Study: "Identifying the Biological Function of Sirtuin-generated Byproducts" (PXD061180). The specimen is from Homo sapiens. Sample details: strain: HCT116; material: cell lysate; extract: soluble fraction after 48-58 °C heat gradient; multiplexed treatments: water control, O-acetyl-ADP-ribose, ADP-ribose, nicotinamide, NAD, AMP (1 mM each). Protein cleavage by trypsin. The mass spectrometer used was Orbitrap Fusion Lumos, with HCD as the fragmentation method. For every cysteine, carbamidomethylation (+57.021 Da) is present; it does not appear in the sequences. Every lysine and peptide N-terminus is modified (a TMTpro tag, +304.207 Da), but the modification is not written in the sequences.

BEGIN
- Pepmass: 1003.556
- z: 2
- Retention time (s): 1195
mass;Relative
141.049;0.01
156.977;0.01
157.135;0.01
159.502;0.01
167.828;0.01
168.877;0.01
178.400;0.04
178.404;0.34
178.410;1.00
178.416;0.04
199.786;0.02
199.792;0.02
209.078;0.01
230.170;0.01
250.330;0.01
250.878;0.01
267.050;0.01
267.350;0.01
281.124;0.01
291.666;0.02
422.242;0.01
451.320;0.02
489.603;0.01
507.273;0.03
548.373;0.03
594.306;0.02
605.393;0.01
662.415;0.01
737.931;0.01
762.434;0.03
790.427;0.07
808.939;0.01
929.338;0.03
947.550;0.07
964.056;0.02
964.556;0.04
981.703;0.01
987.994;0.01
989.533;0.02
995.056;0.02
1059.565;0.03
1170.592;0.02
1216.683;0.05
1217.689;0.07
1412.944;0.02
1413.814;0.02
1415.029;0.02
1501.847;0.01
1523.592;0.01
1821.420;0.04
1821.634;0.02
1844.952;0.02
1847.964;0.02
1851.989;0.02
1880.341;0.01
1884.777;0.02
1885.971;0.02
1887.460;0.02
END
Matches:
1. SDSPVPTAPTSGGPK, probability 0.90
PTMs: only the fixed ones; Elemental formula: C75[13C]14H146N18[15N]4O29; Cleavages seen: 8 of 14; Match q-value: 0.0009; Protein match: N(6)-adenosine-methyltransferase catalytic subunit METTL3 (METTL3, Q86U44)
Fragment assignments: {"1217.689": "y10 iso1", "947.550": "y7", "790.427": "b5", "1216.683": "y10", "548.373": "y2", "507.273": "b2", "762.434": "a5", "1059.565": "b8", "594.306": "b3", "451.320": "y1", "605.393": "y3", "662.415": "y4"}